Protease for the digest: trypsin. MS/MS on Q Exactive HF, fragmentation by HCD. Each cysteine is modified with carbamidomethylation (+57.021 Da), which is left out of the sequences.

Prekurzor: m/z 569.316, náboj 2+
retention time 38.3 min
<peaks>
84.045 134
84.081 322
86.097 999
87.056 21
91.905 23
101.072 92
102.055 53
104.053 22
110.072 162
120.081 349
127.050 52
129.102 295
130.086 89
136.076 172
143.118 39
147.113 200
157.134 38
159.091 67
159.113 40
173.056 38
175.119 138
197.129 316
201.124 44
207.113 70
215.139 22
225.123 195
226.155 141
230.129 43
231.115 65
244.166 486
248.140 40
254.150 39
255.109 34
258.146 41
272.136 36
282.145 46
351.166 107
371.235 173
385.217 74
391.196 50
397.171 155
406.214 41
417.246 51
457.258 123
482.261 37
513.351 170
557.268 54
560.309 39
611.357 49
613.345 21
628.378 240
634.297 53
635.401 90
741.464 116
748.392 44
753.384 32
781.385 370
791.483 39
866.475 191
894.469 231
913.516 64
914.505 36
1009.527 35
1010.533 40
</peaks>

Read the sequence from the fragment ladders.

Converting the precursor at m/z 569.316 (2+) to neutral mass gives 1136.617 Da.

y series, C-terminal end first, starting from the mass of water plus a proton (19.018):
y1 147.113: +128.095 = K
y2 244.166: +97.053 = P
y4 513.351: +269.185 = possibly L/I + R
y5 628.378: +115.027 = D
y6 741.464: +113.086 = L/I
y8 913.516: +172.052 = possibly D + G
Remainder from the last y ion to MH+: 224.11 = possibly H + S

Series: b; read from: N-terminus; start: a proton (1.007):
b 225.123: +224.116 = residues left unassigned
b 282.145: +57.022 = G
b 397.171: +115.026 = D
b 781.385: +384.214 = residues left unassigned
b 894.469: +113.084 = L/I
From the last b ion up to MH+ less water: 225.15 = possibly K + P

Joining the ladders at b 781.385 and y 513.351: 156.10 = R

From these steps alone: <224.116>GDLDRLPK. I and L are not distinguished.

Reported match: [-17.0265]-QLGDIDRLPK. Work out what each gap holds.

224.116 Da is [-17.0265]-QL, whose residues add up to 224.116.
Whole peptide: calculated 1136.619 Da, measured 1136.617.

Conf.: very strong, 99%
Annotated peaks: {"84.045": "a1", "84.081": "imm. K-17", "86.097": "imm. L/I", "101.072": "imm. Q", "129.102": "y1-18", "130.086": "y1-17", "147.113": "y1", "173.056": "internal-GD", "197.129": "a2", "207.113": "b2-18", "225.123": "b2", "226.155": "y2-18", "244.166": "y2", "254.150": "a3", "272.136": "internal-DR", "282.145": "b3", "371.235": "y6^2", "385.217": "internal-IDR", "391.196": "b7^2", "397.171": "b4", "457.258": "y8^2", "513.351": "y4", "560.309": "p-18^2", "611.357": "y5-17", "628.378": "y5", "741.464": "y6", "781.385": "b7", "866.475": "a8", "894.469": "b8", "913.516": "y8"}